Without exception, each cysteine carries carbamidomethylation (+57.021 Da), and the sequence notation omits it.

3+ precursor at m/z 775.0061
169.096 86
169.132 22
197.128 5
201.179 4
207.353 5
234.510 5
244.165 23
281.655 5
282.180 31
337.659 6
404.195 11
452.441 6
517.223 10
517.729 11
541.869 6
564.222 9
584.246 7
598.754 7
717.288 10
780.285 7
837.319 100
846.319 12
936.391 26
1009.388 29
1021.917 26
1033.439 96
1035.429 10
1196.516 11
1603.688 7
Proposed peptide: PALPSCKEDEYPVGSECCPK (prob. 90%)
Modified residues: only the fixed ones; Formula: C97H151N25O35S3; Monoisotopic mass: 2321.9967 Da; Mass error: -0.1 ppm; Explained intensity: 76%; Organism: Homo sapiens; Precursor neutral mass: 2321.996 Da; Residues whose order the peaks leave open: P1-A2, P4-E10, G14-E16, P19-K20
Ion assignments: b2 (169.10) | internal-PV-CO (169.13) | internal-PV (197.13) | y2 (244.17) | b3 (282.18) | y3 (404.20) | y9 2+ (517.22) | y9 2+ M+1 (517.73) | y4 (564.22) | y10 2+ (598.75) | internal-PSCKED (717.29) | y7 (837.32) | y8 (936.39) | y9 (1033.44)

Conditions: Sample from Homo sapiens. The sample: material: urine; method: MStern blot, Q Exactive, 75 min gradient, DDA. The data were collected using HCD fragmentation.